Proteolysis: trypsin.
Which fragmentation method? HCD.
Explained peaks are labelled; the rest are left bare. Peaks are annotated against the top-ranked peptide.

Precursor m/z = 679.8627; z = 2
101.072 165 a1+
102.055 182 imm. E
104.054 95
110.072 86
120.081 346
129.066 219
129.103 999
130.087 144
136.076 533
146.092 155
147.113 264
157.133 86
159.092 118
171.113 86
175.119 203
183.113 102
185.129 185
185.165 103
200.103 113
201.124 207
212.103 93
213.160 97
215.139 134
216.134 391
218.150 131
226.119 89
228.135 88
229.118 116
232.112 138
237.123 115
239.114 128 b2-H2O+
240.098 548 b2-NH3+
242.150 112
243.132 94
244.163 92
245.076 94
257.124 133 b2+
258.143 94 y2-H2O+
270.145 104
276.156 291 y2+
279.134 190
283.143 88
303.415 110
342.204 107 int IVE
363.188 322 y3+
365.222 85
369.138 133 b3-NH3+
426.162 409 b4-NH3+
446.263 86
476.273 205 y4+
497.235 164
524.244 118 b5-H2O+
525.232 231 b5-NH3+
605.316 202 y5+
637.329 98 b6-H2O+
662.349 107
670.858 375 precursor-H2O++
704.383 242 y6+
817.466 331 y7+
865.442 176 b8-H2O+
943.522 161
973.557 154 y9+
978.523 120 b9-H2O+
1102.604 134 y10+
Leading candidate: QQEGVIVELSKE
Assignment confidence: probable, 90%
Not ruled out: QQEGVIVEISKE (unlikely, 10%)
I/L variants: identical fragment masses.
PTMs: none; Precursor error: +1.4 ppm; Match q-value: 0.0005; Neutral mass: 1357.711 Da; Termini: one end was not made by the enzyme